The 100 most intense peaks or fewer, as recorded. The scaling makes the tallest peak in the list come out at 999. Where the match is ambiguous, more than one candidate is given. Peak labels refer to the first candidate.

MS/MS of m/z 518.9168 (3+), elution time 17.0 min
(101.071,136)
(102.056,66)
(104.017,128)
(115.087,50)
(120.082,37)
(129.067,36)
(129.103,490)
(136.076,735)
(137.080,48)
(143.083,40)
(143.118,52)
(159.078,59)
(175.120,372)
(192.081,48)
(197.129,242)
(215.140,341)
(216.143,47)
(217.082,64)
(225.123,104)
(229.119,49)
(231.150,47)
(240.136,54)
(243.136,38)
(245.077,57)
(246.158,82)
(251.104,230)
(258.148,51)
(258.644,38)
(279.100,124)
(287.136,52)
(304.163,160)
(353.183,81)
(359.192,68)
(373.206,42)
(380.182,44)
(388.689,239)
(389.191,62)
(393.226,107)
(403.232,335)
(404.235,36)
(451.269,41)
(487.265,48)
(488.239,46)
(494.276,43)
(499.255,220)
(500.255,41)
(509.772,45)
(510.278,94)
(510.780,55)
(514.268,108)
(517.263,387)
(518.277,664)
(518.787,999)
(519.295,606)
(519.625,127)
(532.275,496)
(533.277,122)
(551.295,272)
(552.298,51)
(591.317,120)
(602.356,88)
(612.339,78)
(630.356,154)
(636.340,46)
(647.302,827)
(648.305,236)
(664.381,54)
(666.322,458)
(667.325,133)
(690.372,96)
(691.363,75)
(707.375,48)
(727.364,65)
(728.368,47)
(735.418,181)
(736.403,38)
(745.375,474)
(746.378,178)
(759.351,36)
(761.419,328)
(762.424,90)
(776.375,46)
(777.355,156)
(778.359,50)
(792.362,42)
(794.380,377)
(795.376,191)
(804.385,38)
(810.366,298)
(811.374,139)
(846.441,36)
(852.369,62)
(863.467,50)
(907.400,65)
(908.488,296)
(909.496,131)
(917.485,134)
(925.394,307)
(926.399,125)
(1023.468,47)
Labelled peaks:
175.120 → y1 +R
304.163 → y2 +E
403.232 → y3 +V
532.275 → y4 +E
647.302 → y5 +D
810.366 → y6 +Y
925.394 → y7 +D
258.148 → b2 +KE
359.192 → b3 +T
517.263 → b5 +GT
745.375 → b7 +ID
1023.468 → b9 +YD
287.136 → y2-NH3
514.268 → y4-H2O
792.362 → y6-H2O
240.136 → b2-H2O
499.255 → b5-H2O
612.339 → b6-H2O
727.364 → b7-H2O
159.078 → internal TG
197.129 → internal TI-H2O
215.140 → internal TI
217.082 → internal DE-CO
229.119 → internal ID
245.077 → internal DE
251.104 → internal DY-CO
279.100 → internal DY
102.056 → Imm-E
136.076 → Imm-Y
137.080 → Imm-Y+i
216.143 → internal TI+i
404.235 → y3+i
500.255 → b5-H2O+i
533.277 → y4+i
648.305 → y5+i
728.368 → b7-H2O+i
746.378 → b7+i
811.374 → y6+i
926.399 → y7+i
Proposed peptide: KETGTIDYDEVER (prob. 99%)
Mods: none; Backbone bonds with an ion: 10 of 12; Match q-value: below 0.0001; Protein match: Serine hydroxymethyltransferase (glyA, A0A4P6HII6); Precursor neutral mass: 1553.729 Da; Residues whose order the peaks leave open: K1-E2, G4-T5

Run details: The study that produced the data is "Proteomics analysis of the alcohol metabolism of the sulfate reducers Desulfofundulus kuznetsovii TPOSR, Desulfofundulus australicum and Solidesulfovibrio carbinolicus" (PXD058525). Digestion was done with trypsin. Recorded with HCD fragmentation (instrument: Orbitrap Exploris 480).